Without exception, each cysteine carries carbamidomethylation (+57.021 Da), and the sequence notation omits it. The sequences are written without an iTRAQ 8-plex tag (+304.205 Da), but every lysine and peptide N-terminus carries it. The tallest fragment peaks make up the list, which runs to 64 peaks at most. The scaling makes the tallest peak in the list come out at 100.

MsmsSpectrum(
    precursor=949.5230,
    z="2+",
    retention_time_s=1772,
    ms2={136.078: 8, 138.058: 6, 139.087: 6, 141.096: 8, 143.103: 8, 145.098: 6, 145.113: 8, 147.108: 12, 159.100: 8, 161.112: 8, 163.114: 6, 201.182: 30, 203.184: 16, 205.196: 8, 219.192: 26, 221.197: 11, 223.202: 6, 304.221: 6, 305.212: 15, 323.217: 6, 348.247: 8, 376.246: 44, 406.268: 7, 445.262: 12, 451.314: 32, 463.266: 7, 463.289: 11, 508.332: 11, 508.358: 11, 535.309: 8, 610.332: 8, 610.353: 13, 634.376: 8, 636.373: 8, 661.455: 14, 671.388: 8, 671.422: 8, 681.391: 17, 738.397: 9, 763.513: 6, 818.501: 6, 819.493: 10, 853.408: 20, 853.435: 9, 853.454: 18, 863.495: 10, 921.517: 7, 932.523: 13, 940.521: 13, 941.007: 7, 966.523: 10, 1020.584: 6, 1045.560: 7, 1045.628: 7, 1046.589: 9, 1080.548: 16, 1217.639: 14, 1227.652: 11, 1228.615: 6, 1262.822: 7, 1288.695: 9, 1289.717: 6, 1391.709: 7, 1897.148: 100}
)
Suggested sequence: ASFAGDLNFYGK
Confidence: 99%
Chemical formula: C74[13C]14H132N20[15N]2O24 | Mass error: +6.3 ppm | Bond coverage: 11 of 11 | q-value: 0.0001 | Observed mass: 1897.031 Da | Order not fixed by the main ion series: none
Matched peaks:
136.078,imm. Y
305.212,intact tag
376.246,b1
445.262,b2-H2O
451.314,y1
463.289,b2
508.332,y2
610.353,b3
681.391,b4
738.397,b5
853.435,b6
932.523,y5
940.521,prec-H2O 2+
941.007,prec-NH3 2+
966.523,b7
1080.548,b8
1217.639,y8
1227.652,b9
1288.695,y9

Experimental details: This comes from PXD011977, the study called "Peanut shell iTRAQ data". Sampled organism(s): Arachis hypogaea. Conditions of this sample: run type: fraction series; material: shell; extract: high-pH reversed-phase peptide fraction; itraq channels: mixed treatment conditions. Proteolysis: trypsin. What were the spectra measured on? TripleTOF 5600.